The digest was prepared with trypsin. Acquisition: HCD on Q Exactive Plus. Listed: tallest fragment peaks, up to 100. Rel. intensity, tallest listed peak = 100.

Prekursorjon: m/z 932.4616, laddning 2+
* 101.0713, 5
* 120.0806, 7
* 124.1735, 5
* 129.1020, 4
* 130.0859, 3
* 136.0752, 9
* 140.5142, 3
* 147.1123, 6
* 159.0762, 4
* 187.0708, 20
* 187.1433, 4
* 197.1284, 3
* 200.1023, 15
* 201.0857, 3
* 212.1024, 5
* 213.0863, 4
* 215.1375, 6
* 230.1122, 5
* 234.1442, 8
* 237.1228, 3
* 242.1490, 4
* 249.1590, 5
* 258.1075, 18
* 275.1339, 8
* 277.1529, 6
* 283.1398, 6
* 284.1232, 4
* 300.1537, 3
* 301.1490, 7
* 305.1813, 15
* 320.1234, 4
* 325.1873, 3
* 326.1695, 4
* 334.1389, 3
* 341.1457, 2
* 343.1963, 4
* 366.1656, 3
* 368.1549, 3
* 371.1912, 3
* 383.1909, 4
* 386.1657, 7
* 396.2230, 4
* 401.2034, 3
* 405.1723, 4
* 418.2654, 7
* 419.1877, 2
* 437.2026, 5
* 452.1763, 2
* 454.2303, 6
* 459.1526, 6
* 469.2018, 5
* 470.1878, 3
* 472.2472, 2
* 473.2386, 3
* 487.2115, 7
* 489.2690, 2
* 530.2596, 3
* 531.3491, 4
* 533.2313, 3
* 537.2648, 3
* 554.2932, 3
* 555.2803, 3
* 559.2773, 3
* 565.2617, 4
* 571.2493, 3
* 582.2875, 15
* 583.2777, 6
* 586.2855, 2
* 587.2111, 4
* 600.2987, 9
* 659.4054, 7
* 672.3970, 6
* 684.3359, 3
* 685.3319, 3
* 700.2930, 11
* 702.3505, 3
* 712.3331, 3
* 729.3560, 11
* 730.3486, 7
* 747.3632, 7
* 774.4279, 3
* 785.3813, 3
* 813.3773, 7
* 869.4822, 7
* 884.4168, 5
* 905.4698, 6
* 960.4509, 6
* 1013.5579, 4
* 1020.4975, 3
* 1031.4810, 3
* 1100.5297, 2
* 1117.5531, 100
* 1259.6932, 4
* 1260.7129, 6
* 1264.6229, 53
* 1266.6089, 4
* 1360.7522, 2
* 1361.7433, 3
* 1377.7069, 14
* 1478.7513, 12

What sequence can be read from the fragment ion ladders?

Precursor m/z 932.4616 at 2+ works out to 1862.909 Da neutral mass.

y ladder, starting at 19.018 for water plus a proton, read from the C-terminus:
y1 147.1123: +128.0945 = K
y2 234.1442: +87.0319 = S
y3 305.1813: +71.0371 = A
y4 418.2654: +113.0841 = L/I
y5 531.3491: +113.0837 = L/I
y6 659.4054: +128.0563 = Q
y7 774.4279: +115.0225 = D
y8 905.4698: +131.0419 = M
y9 1020.4975: +115.0277 = D
y10 1117.5531: +97.0556 = P
y11 1264.6229: +147.0698 = F
y12 1377.7069: +113.0840 = L/I
y13 1478.7513: +101.0444 = T
Step from the last y ion to MH+: 385.16 = an open gap

b ions: N-terminus first, starting mass one proton (1.007):
b ion 187.0708: +186.0635 = a mass that would fit W, or A + D, or E + G
b ion 258.1075: +71.0367 = A
b ion 386.1657: +128.0582 = Q
b ion 487.2115: +101.0458 = T
b ion 600.2987: +113.0872 = L/I
b ion 747.3632: +147.0645 = F

Sequence with mass gaps: {186.0635}AQTLFPDMDQLLASK. Read L as L or I.

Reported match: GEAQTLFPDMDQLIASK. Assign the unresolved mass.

186.0635: GE, 186.064 by calculation
The whole peptide comes to 1862.908 Da, against 1862.909 measured.

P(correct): 0.99
Ion assignments:
101.0713,immonium Q
120.0806,immonium F
129.1020,y1-H2O+
130.0859,y1-NH3+
147.1123,y1+
159.0762,a2+
187.0708,b2+
187.1433,int TL-CO
197.1284,int TL-H2O
200.1023,int AQ
201.0857,int EA
213.0863,int PD
215.1375,int TL
230.1122,a3+
234.1442,y2+
242.1490,int QL
258.1075,b3+
283.1398,int AQT-H2O
301.1490,int AQT
305.1813,y3+
325.1873,int QTL-H2O
343.1963,int QTL
368.1549,b4-H2O+
386.1657,b4+
418.2654,y4+
459.1526,int PDMD
469.2018,b5-H2O+
470.1878,b5-NH3+
473.2386,int LFPD
487.2115,b5+
531.3491,y5+
559.2773,y10++
582.2875,b6-H2O+
583.2777,b6-NH3+
587.2111,int PDMDQ
600.2987,b6+
659.4054,y6+
700.2930,int PDMDQL
729.3560,b7-H2O+
747.3632,b7+
774.4279,y7+
905.4698,y8+
1020.4975,y9+
1100.5297,y10-NH3+
1117.5531,y10+
1264.6229,y11+
1377.7069,y12+
1478.7513,y13+